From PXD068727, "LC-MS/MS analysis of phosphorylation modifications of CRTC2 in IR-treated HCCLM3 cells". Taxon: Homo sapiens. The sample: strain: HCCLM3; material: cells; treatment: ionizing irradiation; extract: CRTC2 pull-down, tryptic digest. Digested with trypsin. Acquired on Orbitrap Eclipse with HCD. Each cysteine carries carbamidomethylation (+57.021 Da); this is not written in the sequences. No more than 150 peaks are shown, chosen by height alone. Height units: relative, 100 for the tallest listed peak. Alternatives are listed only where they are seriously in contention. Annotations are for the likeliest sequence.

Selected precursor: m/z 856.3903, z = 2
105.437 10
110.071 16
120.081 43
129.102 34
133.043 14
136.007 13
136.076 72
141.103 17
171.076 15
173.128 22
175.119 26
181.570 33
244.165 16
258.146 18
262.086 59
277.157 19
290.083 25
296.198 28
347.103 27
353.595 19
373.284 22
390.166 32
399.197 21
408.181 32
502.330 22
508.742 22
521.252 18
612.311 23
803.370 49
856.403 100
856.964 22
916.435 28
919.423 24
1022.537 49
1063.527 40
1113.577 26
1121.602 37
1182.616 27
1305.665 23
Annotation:
  129.10 y1-H2O
  133.04 a1
  136.08 Y immonium
  262.09 a2
  290.08 b2
  347.10 b3
  373.28 y3
  502.33 y4
  1022.54 y8
  1121.60 y9
Best candidate: CEGDEVEDLYELLK (90%)
Modified residues: only the fixed ones
Molecular formula: C73H114N16O29S
Bond coverage: 6 of 13